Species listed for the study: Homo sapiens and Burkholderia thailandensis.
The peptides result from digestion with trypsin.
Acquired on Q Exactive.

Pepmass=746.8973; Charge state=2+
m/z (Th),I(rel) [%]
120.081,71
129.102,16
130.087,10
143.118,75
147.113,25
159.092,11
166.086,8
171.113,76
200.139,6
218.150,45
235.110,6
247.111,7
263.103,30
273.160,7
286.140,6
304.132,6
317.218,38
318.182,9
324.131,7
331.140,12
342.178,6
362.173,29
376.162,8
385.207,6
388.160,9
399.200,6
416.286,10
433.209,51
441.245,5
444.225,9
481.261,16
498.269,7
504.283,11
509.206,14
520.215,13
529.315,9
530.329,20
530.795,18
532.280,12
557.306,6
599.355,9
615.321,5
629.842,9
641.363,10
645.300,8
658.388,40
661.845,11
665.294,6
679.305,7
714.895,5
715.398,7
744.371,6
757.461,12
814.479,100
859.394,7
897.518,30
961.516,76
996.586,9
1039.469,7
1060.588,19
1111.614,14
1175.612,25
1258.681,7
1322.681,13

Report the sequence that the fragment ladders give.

In neutral form, the 2+ precursor at m/z 746.8973 has a mass of 1491.780 Da.

We read the y series from the C-terminus, starting from water plus a proton (19.018):
y1 147.113: +128.095 = K
y2 218.150: +71.037 = A
y3 317.218: +99.068 = V
y4 416.286: +99.068 = V
y5 530.329: +114.043 = N
y6 658.388: +128.059 = Q
y7 757.461: +99.073 = V
y8 814.479: +57.018 = G
y9 961.516: +147.037 = M(+15.99)
y10 1060.588: +99.072 = V
y11 1175.612: +115.024 = D
y12 1322.681: +147.069 = F
Between the last y ion and the whole peptide (MH+): 170.11 = a gap consistent with A + V, or G + L/I

Beginning at a proton (1.007), read the b ions from the N-terminus:
b2 171.113: +170.106 = a gap consistent with A + V, or G + L/I
b3 318.182: +147.069 = F
b4 433.209: +115.027 = D
b5 532.280: +99.071 = V

Combined: (170.106 Da)FDVM(+15.99)GVQNVVAK. These steps give only the mass of each gap.

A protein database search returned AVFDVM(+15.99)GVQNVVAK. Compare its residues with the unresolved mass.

170.106 Da is AV, whose residues add up to 170.106.
Its calculated mass is 1491.776 Da, and the precursor gives 1491.780.

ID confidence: confident, 99%
Peak assignments: 120.081 = F immonium | 129.102 = y1-H2O | 130.087 = y1-NH3 | 143.118 = a2 | 147.113 = y1 | 171.113 = b2 | 200.139 = y2-H2O | 218.150 = y2 | 235.110 = int. FD-CO | 247.111 = int. VM(+15.99) | 263.103 = int. FD | 304.132 = int. VM(+15.99)G | 317.218 = y3 | 318.182 = b3 | 342.178 = int. VQN | 362.173 = int. VFD | 399.200 = int. GVQN | 416.286 = y4 | 433.209 = b4 | 441.245 = int. VQNV | 481.261 = y9^2+ | 504.283 = a5 | 509.206 = int. FDVM(+15.99) | 530.329 = y5 | 530.795 = y10^2+ | 532.280 = b5 | 629.842 = y12-CH4SO^2+ | 641.363 = y6-NH3 | 658.388 = y6 | 661.845 = y12^2+ | 714.895 = parent-CH4SO^2+ | 715.398 = parent-CH4SO^2+ M+1 | 757.461 = y7 | 814.479 = y8 | 897.518 = y9-CH4SO | 961.516 = y9 | 996.586 = y10-CH4SO | 1060.588 = y10 | 1111.614 = y11-CH4SO | 1175.612 = y11 | 1258.681 = y12-CH4SO | 1322.681 = y12